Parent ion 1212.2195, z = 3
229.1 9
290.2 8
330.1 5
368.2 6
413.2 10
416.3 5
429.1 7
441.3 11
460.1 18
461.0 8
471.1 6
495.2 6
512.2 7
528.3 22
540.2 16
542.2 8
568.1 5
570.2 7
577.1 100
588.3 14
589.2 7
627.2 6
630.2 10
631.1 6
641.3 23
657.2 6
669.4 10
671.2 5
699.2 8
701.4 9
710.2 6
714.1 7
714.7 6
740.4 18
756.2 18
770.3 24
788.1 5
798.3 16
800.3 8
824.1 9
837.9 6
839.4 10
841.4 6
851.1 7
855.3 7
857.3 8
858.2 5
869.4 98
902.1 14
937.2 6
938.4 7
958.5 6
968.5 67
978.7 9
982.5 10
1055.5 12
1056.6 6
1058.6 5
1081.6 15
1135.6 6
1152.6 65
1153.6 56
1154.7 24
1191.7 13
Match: EAGNDEAHLMDEDFVEALEYGM[Oxidation]PPTGGLGIGIDR (confidence 0.70) or EAGNDEAHLM[Oxidation]DEDFVEALEYGMPPTGGLGIGIDR (confidence 0.15)
From protein: Lysine--tRNA ligase (lysS, P37477) | Position in protein: 443-476 | Protein's organism: Bacillus subtilis
Ions assigned (best match): {"y2": 290.2, "y4": 460.1, "y6": 630.2, "y8": 800.3, "y9": 857.3, "y10": 958.5, "y11": 1055.5, "y11²⁺": 528.3, "y12": 1152.6, "y12²⁺": 577.1, "b8": 824.1, "b16²⁺": 902.1, "b19²⁺": 1058.6, "y9-H2O": 839.4, "y12-NH3": 1135.6, "a6": 588.3, "y9 iso1": 858.2, "y11 iso1": 1056.6, "y12 iso1": 1153.6}

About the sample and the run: The specimen is from Bacillus subtilis subsp. subtilis NCIB 3610 = ATCC 6051 = DSM 10. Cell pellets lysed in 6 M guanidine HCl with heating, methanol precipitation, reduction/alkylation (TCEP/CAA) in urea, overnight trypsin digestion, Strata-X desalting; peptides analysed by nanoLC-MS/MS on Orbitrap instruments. Sample details: strain: NCIB 3610; material: pellicle biofilm cells; time: 28 h. Peptides were produced with trypsin as the protease. Precursor fragmentation: HCD. MS2 resolution: low (0.5 m/z tolerance).